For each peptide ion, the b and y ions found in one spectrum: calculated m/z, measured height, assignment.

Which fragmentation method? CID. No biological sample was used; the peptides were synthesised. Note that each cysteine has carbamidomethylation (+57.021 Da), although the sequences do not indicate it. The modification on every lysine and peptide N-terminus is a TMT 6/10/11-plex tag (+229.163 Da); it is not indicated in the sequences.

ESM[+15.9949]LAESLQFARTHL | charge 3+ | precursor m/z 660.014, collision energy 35
269.161	4	y2
370.208	4	y3
372.711	4	y6²⁺
436.741	8	y7²⁺
493.283	8	y8²⁺
526.310	16	y4
536.799	12	y9²⁺
593.280	32	b3
597.347	32	y5
601.320	40	y10²⁺
636.838	4	y11²⁺
706.364	36	b4
744.415	60	y6
777.401	20	b5
804.916	48	b12²⁺
855.440	100	b13²⁺
872.474	44	y7
906.444	20	b6
923.970	12	b14²⁺
985.558	8	y8
993.476	12	b7
1072.590	8	y9
1106.560	8	b8

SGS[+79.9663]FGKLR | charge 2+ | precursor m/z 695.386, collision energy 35
288.203	13	y2
317.202	8	b1
374.224	12	b2
425.279	5	y5²⁺
508.778	8	y6²⁺
537.289	3	y7²⁺
541.222	5	b3
551.789	3	b6²⁺
608.331	12	b7²⁺
702.482	24	y4
745.312	6	b5
849.551	100	y5
1016.549	9	y6
1073.571	4	y7
1102.570	12	b6
1215.654	21	b7

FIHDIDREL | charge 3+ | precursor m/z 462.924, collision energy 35
314.194	60	b3²⁺
323.182	3	y5²⁺
371.708	100	b4²⁺
377.239	21	b1
380.695	1	y6²⁺
417.246	11	y3
428.250	12	b5²⁺
449.225	24	y7²⁺
485.763	10	b6²⁺
490.323	99	b2
505.767	1	y8²⁺
532.273	43	y4
563.814	5	b7²⁺
627.382	11	b3
628.335	23	b8²⁺
645.357	65	y5
742.409	4	b4
760.384	77	y6
897.442	1	y7

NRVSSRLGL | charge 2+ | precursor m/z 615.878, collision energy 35
344.213	4	b1
444.275	31	y8²⁺
458.309	11	y4
465.278	13	b6²⁺
500.314	11	b2
545.341	2	y5
550.330	100	b8²⁺
599.383	7	b3
632.373	4	y6
731.441	16	y7
773.447	2	b5
887.542	4	y8

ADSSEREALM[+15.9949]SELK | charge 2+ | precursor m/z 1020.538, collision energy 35
376.276	25	y1
416.234	12	b2
812.924	100	y12²⁺
965.554	25	y6
1551.716	12	b12

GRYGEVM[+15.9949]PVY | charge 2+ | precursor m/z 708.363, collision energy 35
378.202	17	y3
519.766	33	b7²⁺
617.826	100	b9²⁺
891.489	17	b6
1038.524	33	b7

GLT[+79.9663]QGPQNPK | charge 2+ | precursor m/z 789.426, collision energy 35
287.192	19	b1
376.276	34	y1
400.276	36	b2
435.256	2	y6²⁺
473.328	100	y2
499.285	2	y7²⁺
581.290	12	b3
587.371	21	y3
589.792	4	y8²⁺
709.348	21	b4
715.430	35	y4
766.370	37	b5
812.483	41	y5
863.423	13	b6
869.504	64	y6
991.481	22	b7
997.563	76	y7
1105.524	45	b8
1178.577	4	y8
1202.577	8	b9
1291.661	1	y9

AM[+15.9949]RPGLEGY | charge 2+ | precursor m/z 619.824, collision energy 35
182.081	3	y1
239.103	6	y2
301.207	8	b1
351.202	2	b4²⁺
368.145	2	y3
379.713	2	b5²⁺
396.206	1	y7²⁺
436.255	7	b6²⁺
448.243	4	b2
481.229	4	y4
500.776	84	b7²⁺
529.287	100	b8²⁺
538.251	87	y5
604.344	17	b3
635.304	29	y6
791.405	9	y7
871.502	3	b6
938.440	8	y8
1000.545	2	b7
1057.566	4	b8